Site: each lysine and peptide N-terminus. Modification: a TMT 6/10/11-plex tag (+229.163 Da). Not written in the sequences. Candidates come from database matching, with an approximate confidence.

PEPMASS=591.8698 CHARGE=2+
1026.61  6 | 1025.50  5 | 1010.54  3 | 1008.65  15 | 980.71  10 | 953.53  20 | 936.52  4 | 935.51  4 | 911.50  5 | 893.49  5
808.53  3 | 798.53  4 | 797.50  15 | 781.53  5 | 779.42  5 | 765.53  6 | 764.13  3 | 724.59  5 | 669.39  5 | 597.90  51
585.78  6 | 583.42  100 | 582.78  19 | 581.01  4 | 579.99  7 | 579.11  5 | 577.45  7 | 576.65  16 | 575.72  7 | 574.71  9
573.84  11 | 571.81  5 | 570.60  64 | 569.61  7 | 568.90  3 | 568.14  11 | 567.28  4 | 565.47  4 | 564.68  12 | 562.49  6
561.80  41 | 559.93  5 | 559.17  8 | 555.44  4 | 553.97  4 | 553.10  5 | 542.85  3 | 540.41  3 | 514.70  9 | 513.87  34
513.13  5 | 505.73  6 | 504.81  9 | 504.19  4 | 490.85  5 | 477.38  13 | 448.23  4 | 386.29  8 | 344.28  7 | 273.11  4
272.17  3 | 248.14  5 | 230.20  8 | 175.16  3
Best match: RQGGLGPIR
P(correct): 99%
Lower-ranked matches: none in contention
Formula: C48[13C]4H92N17[15N]O13; Calculated mass: 1181.7196 Da; Precursor mass error: +4.6 ppm; Protein match: Peroxiredoxin-4 (PRDX4, Q13162); Position in protein: 165-173; Organism: Homo sapiens; Observed mass: 1181.725 Da; Order not shown by the fragments: L5-G6, P7-I8
Peak identities:
175.16  y1
555.44  y5
669.39  y7
797.50  y8
386.29  b1
798.53  b6
1008.65  b8
504.81  b8 2+
781.53  b6-NH3
980.71  a8
582.78  parent-H2O 2+

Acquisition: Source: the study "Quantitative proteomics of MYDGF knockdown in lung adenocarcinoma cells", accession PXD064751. The biological source of the sample is Homo sapiens. Cleaved with trypsin. The spectra come from Orbitrap Fusion Lumos, and fragmentation was by CID. Fragment masses are of low resolution, good to about 0.5 m/z.